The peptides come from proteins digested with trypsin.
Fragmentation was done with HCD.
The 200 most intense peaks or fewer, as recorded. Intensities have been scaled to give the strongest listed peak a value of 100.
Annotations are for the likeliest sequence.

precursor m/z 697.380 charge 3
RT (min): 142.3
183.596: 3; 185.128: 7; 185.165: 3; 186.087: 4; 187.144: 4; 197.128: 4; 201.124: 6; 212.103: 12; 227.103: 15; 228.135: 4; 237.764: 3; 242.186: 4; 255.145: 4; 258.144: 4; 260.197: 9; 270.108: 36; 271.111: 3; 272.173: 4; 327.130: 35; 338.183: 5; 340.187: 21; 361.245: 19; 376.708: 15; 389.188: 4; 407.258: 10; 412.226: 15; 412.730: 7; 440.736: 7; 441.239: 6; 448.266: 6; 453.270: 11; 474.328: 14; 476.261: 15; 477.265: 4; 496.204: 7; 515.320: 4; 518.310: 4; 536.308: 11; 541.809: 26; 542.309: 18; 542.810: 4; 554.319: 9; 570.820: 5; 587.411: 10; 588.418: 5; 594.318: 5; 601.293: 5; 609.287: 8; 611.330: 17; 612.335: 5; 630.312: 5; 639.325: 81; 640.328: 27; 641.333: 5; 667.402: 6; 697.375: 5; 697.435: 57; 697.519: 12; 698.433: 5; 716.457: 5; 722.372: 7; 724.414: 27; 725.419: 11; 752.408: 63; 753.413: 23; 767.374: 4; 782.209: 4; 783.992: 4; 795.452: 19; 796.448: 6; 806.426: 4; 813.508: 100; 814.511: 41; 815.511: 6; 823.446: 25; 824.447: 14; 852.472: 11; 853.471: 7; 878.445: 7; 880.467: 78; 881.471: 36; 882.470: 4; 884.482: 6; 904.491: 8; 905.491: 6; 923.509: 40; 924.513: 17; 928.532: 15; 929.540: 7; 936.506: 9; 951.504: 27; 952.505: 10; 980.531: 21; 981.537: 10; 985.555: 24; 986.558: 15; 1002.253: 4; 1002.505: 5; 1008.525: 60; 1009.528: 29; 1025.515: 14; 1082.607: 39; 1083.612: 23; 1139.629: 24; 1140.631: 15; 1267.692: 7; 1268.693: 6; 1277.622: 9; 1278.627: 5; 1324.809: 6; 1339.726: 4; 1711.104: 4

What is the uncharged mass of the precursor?
2089.118 Da, which is the difference m/z − 1.00728 multiplied by 3.

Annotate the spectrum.
260.20 -> y2, 361.25 -> y3, 474.33 -> y4, 587.41 -> y5, 716.46 -> y6, 813.51 -> y7, 407.26 -> y7++, 928.53 -> y8, 985.56 -> y9, 1082.61 -> y10, 541.81 -> y10++, 1139.63 -> y11, 1267.69 -> y13, 476.26 -> b4, 639.33 -> b5, 752.41 -> b6, 376.71 -> b6++, 823.45 -> b7, 412.23 -> b7++, 880.47 -> b8, 440.74 -> b8++, 951.50 -> b9, 1008.53 -> b10, 1277.62 -> b13, 242.19 -> y2-H2O, 806.43 -> b7-NH3, 630.31 -> b13-H2O++, 448.27 -> a4, 611.33 -> a5, 724.41 -> a6, 795.45 -> a7, 852.47 -> a8, 923.51 -> a9, 980.53 -> a10, 185.13 -> int IA, 186.09 -> int GAG, 212.10 -> int GPG, 227.10 -> int PE, 270.11 -> int PGD, 327.13 -> int GPGD, 340.19 -> int PEL, 453.27 -> int PELL, 496.20 -> int PGDPE, 554.32 -> int PELLT, 609.29 -> int PGDPEL, 667.40 -> int PELLTL, 271.11 -> int PGD isotope, 412.73 -> b7++ isotope, 441.24 -> b8++ isotope, 477.27 -> b4 isotope, 542.31 -> y10++ isotope, 542.81 -> y10++ 2nd isotope, 588.42 -> y5 isotope, 612.34 -> a5 isotope, 640.33 -> b5 isotope, 641.33 -> b5 2nd isotope, 725.42 -> a6 isotope, 753.41 -> b6 isotope, 814.51 -> y7 isotope, 815.51 -> y7 2nd isotope, 824.45 -> b7 isotope, 853.47 -> a8 isotope, 881.47 -> b8 isotope, 882.47 -> b8 2nd isotope, 924.51 -> a9 isotope, 929.54 -> y8 isotope, 952.51 -> b9 isotope, 981.54 -> a10 isotope, 986.56 -> y9 isotope, 1009.53 -> b10 isotope, 1083.61 -> y10 isotope, 1140.63 -> y11 isotope, 1268.69 -> y13 isotope, 1278.63 -> b13 isotope

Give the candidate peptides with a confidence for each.
RGYVYIAGAGPGDPELLTLK
Reliability: high

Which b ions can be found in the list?
b4, b5, b6, b7, b8, b9, b10 and b13.

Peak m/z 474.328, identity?
Identity of m/z 474.328: y4 - the last 4 residues (LTLK), charge 1+.

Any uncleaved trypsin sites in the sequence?
1, namely after R1.